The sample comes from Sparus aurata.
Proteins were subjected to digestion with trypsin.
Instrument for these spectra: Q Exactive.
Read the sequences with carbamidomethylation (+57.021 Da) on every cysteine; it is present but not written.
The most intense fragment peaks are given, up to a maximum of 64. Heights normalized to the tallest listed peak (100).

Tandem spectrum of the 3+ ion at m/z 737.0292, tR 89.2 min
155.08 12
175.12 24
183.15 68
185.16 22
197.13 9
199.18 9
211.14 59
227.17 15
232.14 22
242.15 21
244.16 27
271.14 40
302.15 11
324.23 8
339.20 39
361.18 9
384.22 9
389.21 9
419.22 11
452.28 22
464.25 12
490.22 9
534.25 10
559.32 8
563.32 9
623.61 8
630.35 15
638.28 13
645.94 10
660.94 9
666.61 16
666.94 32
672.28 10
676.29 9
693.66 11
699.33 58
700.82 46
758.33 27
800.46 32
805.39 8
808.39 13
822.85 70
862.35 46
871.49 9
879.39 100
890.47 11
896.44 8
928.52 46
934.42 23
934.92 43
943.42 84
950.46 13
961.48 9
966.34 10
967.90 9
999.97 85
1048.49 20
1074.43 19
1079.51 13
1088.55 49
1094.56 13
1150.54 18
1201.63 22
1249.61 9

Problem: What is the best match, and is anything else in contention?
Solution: LPLQLEDAVRPDGEGEEEGR (99%)

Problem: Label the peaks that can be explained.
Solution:
879.39 → y16^2
999.97 → y18^2
943.42 → y17^2
822.85 → y15^2
183.15 → a2
211.14 → b2
699.33 → y19^3
700.82 → y13^2
862.35 → y8
934.92 → y17-NH3^2
339.20 → internal-PLQ
758.33 → y14^2
175.12 → y1
934.42 → y17-H2O^2
232.14 → y2
452.28 → b4
242.15 → internal-LQ
1048.49 → y19^2
1074.43 → y10
676.29 → y6
361.18 → y3
490.22 → y4
324.23 → b3
559.32 → b10-H2O^2